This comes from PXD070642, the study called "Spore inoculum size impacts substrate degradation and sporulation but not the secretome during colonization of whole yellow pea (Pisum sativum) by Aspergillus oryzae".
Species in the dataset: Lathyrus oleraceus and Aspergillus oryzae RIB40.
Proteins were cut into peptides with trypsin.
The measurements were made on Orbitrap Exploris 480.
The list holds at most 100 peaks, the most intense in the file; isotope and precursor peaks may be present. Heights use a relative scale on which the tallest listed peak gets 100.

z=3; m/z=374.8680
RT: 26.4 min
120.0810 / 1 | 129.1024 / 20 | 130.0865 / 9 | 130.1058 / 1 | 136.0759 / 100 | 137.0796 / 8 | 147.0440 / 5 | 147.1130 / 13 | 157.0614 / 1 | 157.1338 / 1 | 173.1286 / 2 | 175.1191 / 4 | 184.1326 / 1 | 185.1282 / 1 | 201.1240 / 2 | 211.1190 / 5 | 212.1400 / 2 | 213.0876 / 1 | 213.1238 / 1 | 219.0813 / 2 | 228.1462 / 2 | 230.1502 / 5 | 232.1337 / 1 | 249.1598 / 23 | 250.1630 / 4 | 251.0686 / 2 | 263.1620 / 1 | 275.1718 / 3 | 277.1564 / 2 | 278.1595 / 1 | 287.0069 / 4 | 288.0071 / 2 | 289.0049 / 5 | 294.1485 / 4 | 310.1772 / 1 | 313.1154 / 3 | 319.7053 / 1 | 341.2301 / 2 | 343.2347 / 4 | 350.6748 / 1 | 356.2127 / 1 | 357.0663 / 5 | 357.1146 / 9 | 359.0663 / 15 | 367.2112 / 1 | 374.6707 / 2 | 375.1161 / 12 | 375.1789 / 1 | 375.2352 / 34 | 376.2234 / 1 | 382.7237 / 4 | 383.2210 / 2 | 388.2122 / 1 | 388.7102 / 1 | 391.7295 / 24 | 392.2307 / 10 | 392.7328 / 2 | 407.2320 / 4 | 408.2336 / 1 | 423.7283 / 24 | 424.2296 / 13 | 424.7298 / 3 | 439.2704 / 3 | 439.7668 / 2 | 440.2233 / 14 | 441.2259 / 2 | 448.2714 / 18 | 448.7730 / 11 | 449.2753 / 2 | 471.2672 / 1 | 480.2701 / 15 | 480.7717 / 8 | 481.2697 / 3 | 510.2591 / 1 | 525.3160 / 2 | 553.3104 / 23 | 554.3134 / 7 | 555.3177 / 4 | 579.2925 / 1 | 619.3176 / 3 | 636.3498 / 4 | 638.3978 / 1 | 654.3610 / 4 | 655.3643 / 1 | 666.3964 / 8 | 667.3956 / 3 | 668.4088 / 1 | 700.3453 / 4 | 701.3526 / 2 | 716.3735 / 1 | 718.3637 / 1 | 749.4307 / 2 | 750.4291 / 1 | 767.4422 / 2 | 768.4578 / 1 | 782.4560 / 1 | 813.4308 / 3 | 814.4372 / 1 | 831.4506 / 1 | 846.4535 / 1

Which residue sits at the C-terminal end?
Lysine, written K.

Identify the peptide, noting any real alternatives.
YIARPDIM[Oxidation]K (0.90)

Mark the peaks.
147.1130 y1
294.1485 y2
407.2320 y3
619.3176 y5
388.2122 y6 2+
846.4535 y7
423.7283 y7 2+
480.2701 y8 2+
277.1564 b2
716.3735 b6
129.1024 y1-H2O
130.0865 y1-NH3
230.1502 y2-CH4SO
343.2347 y3-CH4SO
555.3177 y5-CH4SO
356.2127 y6-CH4SO 2+
782.4560 y7-CH4SO
391.7295 y7-CH4SO 2+
448.2714 y8-CH4SO 2+
471.2672 y8-H2O 2+
249.1598 a2
157.1338 internal IA-CO
185.1282 internal IA
213.0876 internal PD
228.1462 internal AR
341.2301 internal IAR
440.2233 internal ARPD
136.0759 imm Y
130.1058 y1-H2O 13C
137.0796 imm Y 13C
250.1630 a2 13C
278.1595 b2 13C
388.7102 y6 2+ 13C
392.2307 y7-CH4SO 2+ 13C
392.7328 y7-CH4SO 2+ 13C2
408.2336 y3 13C
424.2296 y7 2+ 13C
424.7298 y7 2+ 13C2
441.2259 internal ARPD 13C
448.7730 y8-CH4SO 2+ 13C
449.2753 y8-CH4SO 2+ 13C2
480.7717 y8 2+ 13C
481.2697 y8 2+ 13C2

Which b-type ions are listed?
b2 and b6.

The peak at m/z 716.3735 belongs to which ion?
m/z 716.3735 is identified as b6, representing the first 6 residues (YIARPD), charge 1+.